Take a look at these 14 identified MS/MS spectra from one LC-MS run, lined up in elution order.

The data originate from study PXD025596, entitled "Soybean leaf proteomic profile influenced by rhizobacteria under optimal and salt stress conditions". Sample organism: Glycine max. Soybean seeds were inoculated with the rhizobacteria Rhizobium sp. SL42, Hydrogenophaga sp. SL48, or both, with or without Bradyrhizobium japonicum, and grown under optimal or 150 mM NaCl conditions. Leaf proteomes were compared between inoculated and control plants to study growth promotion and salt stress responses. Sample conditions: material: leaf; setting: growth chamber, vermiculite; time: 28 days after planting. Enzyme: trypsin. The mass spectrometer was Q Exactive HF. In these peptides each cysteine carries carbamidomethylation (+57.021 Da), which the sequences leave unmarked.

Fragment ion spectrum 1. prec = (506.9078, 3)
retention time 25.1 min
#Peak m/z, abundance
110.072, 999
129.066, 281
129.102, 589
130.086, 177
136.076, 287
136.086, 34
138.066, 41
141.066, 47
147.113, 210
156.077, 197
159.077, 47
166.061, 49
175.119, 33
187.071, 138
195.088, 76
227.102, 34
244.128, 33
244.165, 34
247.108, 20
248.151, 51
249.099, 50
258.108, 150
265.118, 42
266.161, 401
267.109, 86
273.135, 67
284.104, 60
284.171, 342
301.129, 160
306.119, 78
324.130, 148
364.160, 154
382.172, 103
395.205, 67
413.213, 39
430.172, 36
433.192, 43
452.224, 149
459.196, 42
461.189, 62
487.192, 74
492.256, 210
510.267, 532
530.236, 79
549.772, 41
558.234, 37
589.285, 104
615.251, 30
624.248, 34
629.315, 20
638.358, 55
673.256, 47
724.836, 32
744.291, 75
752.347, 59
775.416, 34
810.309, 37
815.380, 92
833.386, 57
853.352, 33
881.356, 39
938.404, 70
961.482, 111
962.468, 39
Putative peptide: AGEYHGEHKPEHK
Confidence in the match: 0.99
Formula: C66H95N21O21
Stretches of unproven order: A1-G2
Fragment matches: 110.072 -> immonium H, 129.066 -> b2+, 129.102 -> y1-H2O+, 130.086 -> y1-NH3+, 136.076 -> immonium Y, 147.113 -> y1+, 159.077 -> internal GE-CO, 187.071 -> internal GE, 195.088 -> internal HG, 227.102 -> internal PE, 249.099 -> internal EH-H2O, 258.108 -> b3+, 266.161 -> y2-H2O+, 267.109 -> internal EH, 273.135 -> internal YH-CO, 284.171 -> y2+, 301.129 -> internal YH, 306.119 -> internal HGE-H2O, 324.130 -> internal HGE, 364.160 -> internal PEH, 395.205 -> y3-H2O+, 413.213 -> y3+, 430.172 -> internal EYH, 452.224 -> internal GEHK, 461.189 -> internal HGEH, 487.192 -> internal GEYH, 492.256 -> y4-H2O+, 510.267 -> y4+, 530.236 -> a5+, 549.772 -> y9++, 558.234 -> b5+, 615.251 -> b6+, 638.358 -> y5+, 744.291 -> b7+, 775.416 -> y6+, 853.352 -> a8+, 881.356 -> b8+, 961.482 -> y8+

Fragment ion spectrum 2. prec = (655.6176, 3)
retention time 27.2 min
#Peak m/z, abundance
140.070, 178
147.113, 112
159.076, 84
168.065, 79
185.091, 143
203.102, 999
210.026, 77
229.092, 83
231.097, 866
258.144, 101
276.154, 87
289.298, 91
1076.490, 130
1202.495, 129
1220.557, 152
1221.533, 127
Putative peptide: TEASNNQGSGENEENKEK
Confidence in the match: 0.90
Formula: C75H121N25O37
Stretches of unproven order: T1-E2, A3-Q7, G8-S9, G10-K16
Fragment matches: 147.113 -> y1+, 159.076 -> internal AS, 203.102 -> a2+, 229.092 -> internal NN, 231.097 -> b2+, 258.144 -> y2-H2O+, 276.154 -> y2+, 1076.490 -> y9+, 1220.557 -> y11+

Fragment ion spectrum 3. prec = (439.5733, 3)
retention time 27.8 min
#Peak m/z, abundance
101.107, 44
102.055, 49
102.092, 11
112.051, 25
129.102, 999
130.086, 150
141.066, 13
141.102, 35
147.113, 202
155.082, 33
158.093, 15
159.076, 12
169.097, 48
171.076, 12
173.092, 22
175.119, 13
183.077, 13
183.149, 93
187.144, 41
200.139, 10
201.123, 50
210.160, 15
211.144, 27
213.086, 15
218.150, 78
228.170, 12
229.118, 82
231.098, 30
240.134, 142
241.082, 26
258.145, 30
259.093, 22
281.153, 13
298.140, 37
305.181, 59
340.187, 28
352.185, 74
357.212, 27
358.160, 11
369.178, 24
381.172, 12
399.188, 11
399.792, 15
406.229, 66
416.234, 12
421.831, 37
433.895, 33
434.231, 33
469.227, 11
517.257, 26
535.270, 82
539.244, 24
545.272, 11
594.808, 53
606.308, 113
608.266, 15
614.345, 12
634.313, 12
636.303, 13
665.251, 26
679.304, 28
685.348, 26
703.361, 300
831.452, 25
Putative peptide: KVEEKPAETSAK
Confidence in the match: 0.99
Formula: C56H97N15O21
Stretches of unproven order: none
Fragment matches: 101.107 -> a1+, 102.055 -> immonium E, 129.102 -> y1-H2O+, 130.086 -> y1-NH3+, 141.066 -> internal SA-H2O, 141.102 -> internal PA-CO, 147.113 -> y1+, 159.076 -> internal SA, 169.097 -> internal PA, 200.139 -> y2-H2O+, 201.123 -> y2-NH3+, 210.160 -> b2-H2O+, 211.144 -> b2-NH3+, 213.086 -> internal ET-H2O, 218.150 -> y2+, 228.170 -> b2+, 229.118 -> internal VE, 231.098 -> internal ET, 240.134 -> internal EK-H2O, 241.082 -> internal EE-H2O, 258.145 -> internal EK, 259.093 -> internal EE, 298.140 -> internal PAE, 305.181 -> y3+, 340.187 -> b3-NH3+, 352.185 -> y7++, 357.212 -> b3+, 358.160 -> internal VEE, 399.188 -> internal PAET, 406.229 -> y4+, 416.234 -> y8++, 433.895 -> precursor-NH3+++, 434.231 -> precursor-NH3+++ isotope, 469.227 -> b4-NH3+, 517.257 -> y5-H2O+, 535.270 -> y5+, 545.272 -> y10++, 594.808 -> y11++, 606.308 -> y6+, 614.345 -> b5+, 685.348 -> y7-H2O+, 703.361 -> y7+, 831.452 -> y8+

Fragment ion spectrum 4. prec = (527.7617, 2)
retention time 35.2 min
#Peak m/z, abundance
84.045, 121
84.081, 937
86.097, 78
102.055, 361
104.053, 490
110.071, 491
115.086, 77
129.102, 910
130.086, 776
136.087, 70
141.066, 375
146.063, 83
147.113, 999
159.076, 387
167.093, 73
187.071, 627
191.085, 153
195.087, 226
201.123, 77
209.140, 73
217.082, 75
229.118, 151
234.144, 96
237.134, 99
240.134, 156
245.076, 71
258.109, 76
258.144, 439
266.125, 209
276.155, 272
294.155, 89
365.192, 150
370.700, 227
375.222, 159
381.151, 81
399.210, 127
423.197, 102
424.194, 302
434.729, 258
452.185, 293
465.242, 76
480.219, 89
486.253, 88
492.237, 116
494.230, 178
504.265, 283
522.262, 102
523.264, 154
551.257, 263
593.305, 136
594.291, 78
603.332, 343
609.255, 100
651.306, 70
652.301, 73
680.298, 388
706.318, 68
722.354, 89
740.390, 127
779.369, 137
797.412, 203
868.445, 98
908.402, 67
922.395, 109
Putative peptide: ADAGHVEVEK
Confidence in the match: 0.99
Formula: C44H71N13O17
Stretches of unproven order: none
Fragment matches: 84.045 -> immonium E-H2O, 84.081 -> immonium K-NH3, 102.055 -> immonium E, 110.071 -> immonium H, 129.102 -> y1-H2O+, 130.086 -> y1-NH3+, 147.113 -> y1+, 159.076 -> a2+, 167.093 -> internal GH-CO, 187.071 -> b2+, 195.087 -> internal GH, 201.123 -> internal VE-CO, 209.140 -> internal HV-CO, 229.118 -> internal VE, 237.134 -> internal HV, 258.109 -> b3+, 258.144 -> y2-H2O+, 266.125 -> internal AGH, 276.155 -> y2+, 294.155 -> internal GHV, 365.192 -> internal AGHV, 370.700 -> y6++, 375.222 -> y3+, 381.151 -> internal DAGH, 399.210 -> y7++, 423.197 -> internal GHVE, 424.194 -> a5+, 434.729 -> y8++, 452.185 -> b5+, 465.242 -> internal HVEV, 486.253 -> y4-H2O+, 492.237 -> y9++, 504.265 -> y4+, 523.264 -> a6+, 551.257 -> b6+, 603.332 -> y5+, 652.301 -> a7+, 680.298 -> b7+, 740.390 -> y6+, 779.369 -> b8+, 797.412 -> y7+, 868.445 -> y8+, 908.402 -> b9+

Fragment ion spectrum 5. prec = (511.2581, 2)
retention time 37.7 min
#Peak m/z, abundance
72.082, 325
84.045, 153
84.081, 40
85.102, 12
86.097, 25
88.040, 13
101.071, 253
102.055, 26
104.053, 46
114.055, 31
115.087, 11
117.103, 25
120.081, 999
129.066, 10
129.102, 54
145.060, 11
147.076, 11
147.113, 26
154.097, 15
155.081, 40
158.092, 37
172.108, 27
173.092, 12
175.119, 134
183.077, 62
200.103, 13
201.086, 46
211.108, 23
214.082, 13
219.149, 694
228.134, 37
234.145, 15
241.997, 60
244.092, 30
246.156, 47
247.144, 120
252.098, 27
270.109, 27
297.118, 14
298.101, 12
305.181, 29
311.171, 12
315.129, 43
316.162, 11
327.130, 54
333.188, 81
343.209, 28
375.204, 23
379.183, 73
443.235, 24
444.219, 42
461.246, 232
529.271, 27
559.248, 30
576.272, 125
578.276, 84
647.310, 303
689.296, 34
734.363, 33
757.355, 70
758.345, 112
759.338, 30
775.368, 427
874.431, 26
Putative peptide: FVQADQSAR
Confidence in the match: 0.99
Formula: C43H68N14O15
Source protein: CBM20 domain-containing protein (GLYMA_10G298000, A0A0R0I7Q2)
Position in protein: 253-261
Stretches of unproven order: none
Fragment matches: 72.082 -> immonium V, 84.045 -> immonium Q-NH3, 88.040 -> immonium D, 101.071 -> immonium Q, 120.081 -> immonium F, 158.092 -> y1-NH3+, 172.108 -> internal QA-CO, 175.119 -> y1+, 200.103 -> internal QA, 219.149 -> a2+, 228.134 -> internal VQ, 244.092 -> internal DQ, 246.156 -> y2+, 247.144 -> b2+, 315.129 -> internal QAD, 316.162 -> y3-NH3+, 333.188 -> y3+, 375.204 -> b3+, 379.183 -> y7-H2O++, 443.235 -> y4-H2O+, 444.219 -> y4-NH3+, 461.246 -> y4+, 559.248 -> y5-NH3+, 576.272 -> y5+, 647.310 -> y6+, 757.355 -> y7-H2O+, 758.345 -> b7-H2O+, 775.368 -> y7+, 874.431 -> y8+

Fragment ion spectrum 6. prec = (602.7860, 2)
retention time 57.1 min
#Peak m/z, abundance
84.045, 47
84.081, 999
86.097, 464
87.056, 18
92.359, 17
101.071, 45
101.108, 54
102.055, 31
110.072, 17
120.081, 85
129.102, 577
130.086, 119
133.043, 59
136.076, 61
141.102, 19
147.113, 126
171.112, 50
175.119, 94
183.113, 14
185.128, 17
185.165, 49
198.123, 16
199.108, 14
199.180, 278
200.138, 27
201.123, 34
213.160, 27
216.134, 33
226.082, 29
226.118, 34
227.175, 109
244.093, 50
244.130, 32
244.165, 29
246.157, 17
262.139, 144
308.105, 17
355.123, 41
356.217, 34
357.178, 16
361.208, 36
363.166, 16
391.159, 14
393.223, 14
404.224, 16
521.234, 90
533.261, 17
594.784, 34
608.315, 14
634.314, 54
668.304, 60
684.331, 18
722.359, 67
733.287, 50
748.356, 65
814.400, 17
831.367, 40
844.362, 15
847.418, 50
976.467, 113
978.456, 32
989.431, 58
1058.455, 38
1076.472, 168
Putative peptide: KSGTYFCVDK
Confidence in the match: 0.99
Formula: C53H81N13O17S
Stretches of unproven order: G3-T4
Fragment matches: 84.081 -> immonium K-NH3, 101.108 -> a1+, 120.081 -> immonium F, 129.102 -> y1-H2O+, 130.086 -> y1-NH3+, 133.043 -> immonium C(cam), 136.076 -> immonium Y, 147.113 -> y1+, 198.123 -> b2-H2O+, 199.108 -> b2-NH3+, 216.134 -> b2+, 244.130 -> y2-H2O+, 262.139 -> y2+, 357.178 -> b4-NH3+, 361.208 -> y3+, 521.234 -> y4+, 668.304 -> y5+, 684.331 -> b6+, 831.367 -> y6+, 844.362 -> b7+, 989.431 -> y8+, 1058.455 -> b9+, 1076.472 -> y9+
Another precursor seems to contribute: LIEVNTETQR [z=2] - 175.119 -> y1+, 227.175 -> b2+, 356.217 -> b3+, 404.224 -> y3+, 533.261 -> y4+, 634.314 -> y5+, 748.356 -> y6+, 847.418 -> y7+, 976.467 -> y8+

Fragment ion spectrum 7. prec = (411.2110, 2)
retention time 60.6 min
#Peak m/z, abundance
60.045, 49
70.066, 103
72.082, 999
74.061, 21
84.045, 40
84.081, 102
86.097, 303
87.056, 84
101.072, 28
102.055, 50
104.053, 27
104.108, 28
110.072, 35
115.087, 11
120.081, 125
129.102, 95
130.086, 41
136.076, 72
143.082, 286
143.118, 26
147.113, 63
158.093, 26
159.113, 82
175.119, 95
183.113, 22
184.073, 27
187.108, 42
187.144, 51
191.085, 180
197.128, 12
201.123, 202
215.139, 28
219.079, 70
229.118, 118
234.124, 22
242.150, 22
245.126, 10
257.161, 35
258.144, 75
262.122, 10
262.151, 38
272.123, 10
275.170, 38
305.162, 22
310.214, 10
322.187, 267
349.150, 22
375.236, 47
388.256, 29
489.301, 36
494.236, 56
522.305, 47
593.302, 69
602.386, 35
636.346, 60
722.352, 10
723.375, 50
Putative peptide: VEVGDFR
Confidence in the match: 0.98
Formula: C36H56N10O12
Source protein: Serpin domain-containing protein (LOC100775287, I1JTG3)
Position in protein: 270-276
Stretches of unproven order: G4-D5
Fragment matches: 72.082 -> immonium V, 84.045 -> immonium E-H2O, 102.055 -> immonium E, 120.081 -> immonium F, 158.093 -> y1-NH3+, 175.119 -> y1+, 201.123 -> a2+, 229.118 -> b2+, 272.123 -> internal VGD, 305.162 -> y2-NH3+, 322.187 -> y2+, 494.236 -> y4+, 593.302 -> y5+, 722.352 -> y6+
Another precursor seems to contribute: VSNFLSR [z=2] - 187.108 -> b2+, 262.151 -> y2+, 375.236 -> y3+, 522.305 -> y4+, 636.346 -> y5+, 723.375 -> y6+

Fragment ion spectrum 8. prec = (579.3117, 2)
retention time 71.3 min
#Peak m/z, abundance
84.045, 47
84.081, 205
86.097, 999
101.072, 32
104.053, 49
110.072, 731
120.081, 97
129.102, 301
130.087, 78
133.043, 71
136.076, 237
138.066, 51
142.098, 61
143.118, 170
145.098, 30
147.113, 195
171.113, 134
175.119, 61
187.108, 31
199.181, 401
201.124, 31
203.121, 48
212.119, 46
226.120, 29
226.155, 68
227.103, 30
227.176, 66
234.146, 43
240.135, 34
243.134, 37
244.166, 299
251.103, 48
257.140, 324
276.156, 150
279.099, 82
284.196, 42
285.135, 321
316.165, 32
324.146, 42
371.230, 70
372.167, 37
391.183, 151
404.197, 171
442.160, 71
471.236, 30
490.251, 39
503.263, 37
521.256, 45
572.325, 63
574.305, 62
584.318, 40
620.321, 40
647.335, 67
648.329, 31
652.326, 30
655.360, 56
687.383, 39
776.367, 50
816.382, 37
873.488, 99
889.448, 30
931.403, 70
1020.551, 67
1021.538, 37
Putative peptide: HFSVIAVCPK
Confidence in the match: 0.99
Formula: C53H84N14O13S
Stretches of unproven order: none
Fragment matches: 84.081 -> immonium K-NH3, 86.097 -> immonium L/I, 110.072 -> immonium H, 120.081 -> immonium F, 129.102 -> y1-H2O+, 130.087 -> y1-NH3+, 133.043 -> immonium C(cam), 143.118 -> internal AV-CO, 147.113 -> y1+, 171.113 -> internal AV, 187.108 -> internal SV, 226.155 -> y2-H2O+, 244.166 -> y2+, 257.140 -> a2+, 284.196 -> internal VIA, 285.135 -> b2+, 371.230 -> internal SVIA, 372.167 -> b3+, 404.197 -> y3+, 471.236 -> b4+, 503.263 -> y4+, 574.305 -> y5+, 584.318 -> b5+, 655.360 -> b6+, 687.383 -> y6+, 873.488 -> y8+, 1020.551 -> y9+

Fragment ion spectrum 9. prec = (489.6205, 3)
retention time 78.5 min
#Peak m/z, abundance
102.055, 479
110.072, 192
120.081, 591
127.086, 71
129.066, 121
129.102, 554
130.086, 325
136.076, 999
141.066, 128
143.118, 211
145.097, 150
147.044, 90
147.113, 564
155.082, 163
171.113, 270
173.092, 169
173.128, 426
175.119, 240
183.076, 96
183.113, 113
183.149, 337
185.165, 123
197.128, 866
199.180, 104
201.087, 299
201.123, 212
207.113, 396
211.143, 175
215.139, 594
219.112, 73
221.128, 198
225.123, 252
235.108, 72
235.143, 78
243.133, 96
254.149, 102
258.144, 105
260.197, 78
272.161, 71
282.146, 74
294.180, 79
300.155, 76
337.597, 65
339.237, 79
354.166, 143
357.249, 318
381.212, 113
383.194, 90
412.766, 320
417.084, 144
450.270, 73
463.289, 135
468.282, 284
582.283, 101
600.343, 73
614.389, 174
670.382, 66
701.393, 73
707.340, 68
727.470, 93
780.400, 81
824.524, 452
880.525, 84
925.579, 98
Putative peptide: ELEAVTPIKEPLK
Confidence in the match: 0.99
Formula: C67H115N15O21
Stretches of unproven order: E1-L2, E3-V5, K9-E10
Fragment matches: 102.055 -> a1+, 129.102 -> y1-H2O+, 130.086 -> y1-NH3+, 147.113 -> y1+, 215.139 -> a2+, 225.123 -> b2-H2O+, 243.133 -> b2+, 254.149 -> internal AVT-H2O, 260.197 -> y2+, 272.161 -> internal AVT, 282.146 -> internal EAV-H2O, 300.155 -> internal EAV, 339.237 -> y3-H2O+, 354.166 -> b3-H2O+, 357.249 -> y3+, 412.766 -> y7++, 463.289 -> y8++, 468.282 -> y4-H2O+, 614.389 -> y5+, 727.470 -> y6+, 824.524 -> y7+, 925.579 -> y8+

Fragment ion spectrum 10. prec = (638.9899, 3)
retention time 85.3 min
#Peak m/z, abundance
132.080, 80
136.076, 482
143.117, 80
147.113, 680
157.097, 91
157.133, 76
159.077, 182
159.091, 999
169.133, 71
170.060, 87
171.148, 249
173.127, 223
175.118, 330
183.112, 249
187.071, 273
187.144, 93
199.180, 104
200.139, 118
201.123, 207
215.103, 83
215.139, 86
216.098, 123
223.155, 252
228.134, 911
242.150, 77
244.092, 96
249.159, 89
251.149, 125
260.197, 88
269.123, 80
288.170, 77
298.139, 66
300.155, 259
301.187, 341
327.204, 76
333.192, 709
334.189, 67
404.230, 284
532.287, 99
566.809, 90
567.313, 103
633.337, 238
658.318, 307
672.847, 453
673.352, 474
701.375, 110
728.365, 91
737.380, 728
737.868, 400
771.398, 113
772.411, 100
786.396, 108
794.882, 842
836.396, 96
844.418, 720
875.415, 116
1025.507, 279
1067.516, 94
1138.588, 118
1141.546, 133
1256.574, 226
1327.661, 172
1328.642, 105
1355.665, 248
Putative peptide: AGVVDEPDRETLTQAWK
Confidence in the match: 0.99
Formula: C83H131N23O29
Stretches of unproven order: A1-V3, D5-E6, P7-D8, R9-L12
Fragment matches: 147.113 -> y1+, 157.097 -> internal GV, 159.091 -> immonium W, 187.144 -> internal TL-CO, 200.139 -> a3+, 215.103 -> internal VD, 215.139 -> internal TL, 228.134 -> b3+, 327.204 -> b4+, 333.192 -> y2+, 404.230 -> y3+, 532.287 -> y4+, 566.809 -> y9++, 567.313 -> y9++ isotope, 633.337 -> y5+, 672.847 -> y11++, 673.352 -> y11++ isotope, 728.365 -> y12-H2O++, 794.882 -> y13++, 844.418 -> y14++, 1327.661 -> y11-NH3+

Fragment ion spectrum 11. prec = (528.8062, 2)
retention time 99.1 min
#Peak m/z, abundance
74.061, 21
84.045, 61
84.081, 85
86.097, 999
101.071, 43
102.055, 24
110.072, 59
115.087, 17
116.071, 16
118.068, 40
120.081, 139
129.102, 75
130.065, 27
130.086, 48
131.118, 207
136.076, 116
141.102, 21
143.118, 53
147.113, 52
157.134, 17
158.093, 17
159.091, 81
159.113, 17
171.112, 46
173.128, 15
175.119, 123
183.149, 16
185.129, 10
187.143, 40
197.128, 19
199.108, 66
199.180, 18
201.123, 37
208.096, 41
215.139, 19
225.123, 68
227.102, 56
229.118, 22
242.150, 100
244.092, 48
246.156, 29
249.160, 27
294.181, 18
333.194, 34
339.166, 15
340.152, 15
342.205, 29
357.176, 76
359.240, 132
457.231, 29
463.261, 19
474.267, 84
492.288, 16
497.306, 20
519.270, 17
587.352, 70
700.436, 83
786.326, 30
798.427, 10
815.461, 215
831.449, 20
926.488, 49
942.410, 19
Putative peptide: LQDLLDIAR
Confidence in the match: 0.99
Formula: C46H81N13O15
Stretches of unproven order: L1-Q2
Fragment matches: 84.045 -> immonium Q-NH3, 86.097 -> immonium L/I, 101.071 -> immonium Q, 157.134 -> internal IA-CO, 158.093 -> y1-NH3+, 175.119 -> y1+, 185.129 -> internal IA, 201.123 -> internal DL-CO, 225.123 -> b2-NH3+, 229.118 -> internal DL, 242.150 -> b2+, 244.092 -> internal QD, 246.156 -> y2+, 294.181 -> y5++, 339.166 -> b3-H2O+, 340.152 -> b3-NH3+, 342.205 -> y6-NH3++, 357.176 -> b3+, 359.240 -> y3+, 457.231 -> internal DLLD, 463.261 -> y8-H2O++, 474.267 -> y4+, 587.352 -> y5+, 700.436 -> y6+, 815.461 -> y7+, 926.488 -> y8-NH3+

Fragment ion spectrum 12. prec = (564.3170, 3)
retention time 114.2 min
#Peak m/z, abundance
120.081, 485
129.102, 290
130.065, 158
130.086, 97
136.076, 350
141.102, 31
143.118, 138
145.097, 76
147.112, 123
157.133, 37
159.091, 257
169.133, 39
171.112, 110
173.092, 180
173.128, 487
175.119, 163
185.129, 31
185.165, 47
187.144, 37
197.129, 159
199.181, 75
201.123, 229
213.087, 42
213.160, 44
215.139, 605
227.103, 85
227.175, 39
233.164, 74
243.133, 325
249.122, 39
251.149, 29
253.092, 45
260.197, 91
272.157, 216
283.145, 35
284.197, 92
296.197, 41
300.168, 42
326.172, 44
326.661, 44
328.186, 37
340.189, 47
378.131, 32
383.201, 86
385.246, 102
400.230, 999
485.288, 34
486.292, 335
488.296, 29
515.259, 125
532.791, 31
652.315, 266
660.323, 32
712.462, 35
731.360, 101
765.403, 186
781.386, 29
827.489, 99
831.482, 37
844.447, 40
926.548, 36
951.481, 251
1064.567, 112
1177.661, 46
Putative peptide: LETAVLLWLHDPAGR
Confidence in the match: 0.90
Formula: C78H123N21O21
Stretches of unproven order: L1-E2, T3-V5, P12-G14
Fragment matches: 143.118 -> internal AV-CO, 145.097 -> internal TA-CO, 159.091 -> immonium W, 171.112 -> internal AV, 173.092 -> internal TA, 175.119 -> y1+, 185.165 -> internal VL-CO, 199.181 -> internal LL-CO, 213.087 -> internal DP, 213.160 -> internal VL, 215.139 -> a2+, 227.175 -> internal LL, 243.133 -> b2+, 249.122 -> y5-H2O++, 251.149 -> internal LH, 253.092 -> internal HD, 284.197 -> internal AVL, 326.172 -> b3-H2O+, 326.661 -> y6++, 383.201 -> y7++, 385.246 -> internal TAVL, 400.230 -> y4+, 515.259 -> y5+, 532.791 -> y9++, 652.315 -> y6+, 765.403 -> y7+, 926.548 -> b8+, 951.481 -> y8+, 1064.567 -> y9+, 1177.661 -> y10+

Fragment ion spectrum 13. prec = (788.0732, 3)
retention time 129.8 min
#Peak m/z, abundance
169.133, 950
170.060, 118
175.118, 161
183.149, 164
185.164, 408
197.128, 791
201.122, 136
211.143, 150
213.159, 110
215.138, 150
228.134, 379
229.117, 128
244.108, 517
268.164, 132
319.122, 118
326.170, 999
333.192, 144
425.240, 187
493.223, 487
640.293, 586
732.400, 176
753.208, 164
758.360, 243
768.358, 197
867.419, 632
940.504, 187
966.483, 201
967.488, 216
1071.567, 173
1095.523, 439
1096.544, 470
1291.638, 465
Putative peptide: LVDGLGGSGLAMPVEVVQFCWK
Confidence in the match: 0.90
Formula: C107H168N26O30S2
Stretches of unproven order: L1-V2, D3-A11, P13-V14, W21-K22
Fragment matches: 185.164 -> a2+, 213.159 -> b2+, 228.134 -> internal GLG, 326.170 -> internal PVE, 333.192 -> y2+, 425.240 -> internal PVEV, 493.223 -> y3+, 640.293 -> y4+, 768.358 -> y5+, 867.419 -> y6+, 940.504 -> b11+, 966.483 -> y7+, 967.488 -> y7+ isotope, 1071.567 -> b12+, 1095.523 -> y8+, 1291.638 -> y10+

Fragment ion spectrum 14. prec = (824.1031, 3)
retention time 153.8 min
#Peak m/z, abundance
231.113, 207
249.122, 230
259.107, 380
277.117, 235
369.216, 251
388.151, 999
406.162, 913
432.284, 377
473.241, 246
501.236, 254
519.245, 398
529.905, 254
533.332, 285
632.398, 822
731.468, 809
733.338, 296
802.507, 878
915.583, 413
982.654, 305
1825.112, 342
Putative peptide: EFELVYNSLTETELAVVTSVVK
Confidence in the match: 0.90
Formula: C112H180N24O38
Source protein: ATP synthase delta chain, chloroplastic (LOC100819224, I1MUQ0)
Position in protein: 162-183
Stretches of unproven order: E1-F2, V5-E13, S19-K22
Fragment matches: 249.122 -> a2+, 259.107 -> b2-H2O+, 277.117 -> b2+, 388.151 -> b3-H2O+, 406.162 -> b3+, 432.284 -> y4+, 501.236 -> b4-H2O+, 519.245 -> b4+, 533.332 -> y5+, 632.398 -> y6+, 731.468 -> y7+, 802.507 -> y8+, 915.583 -> y9+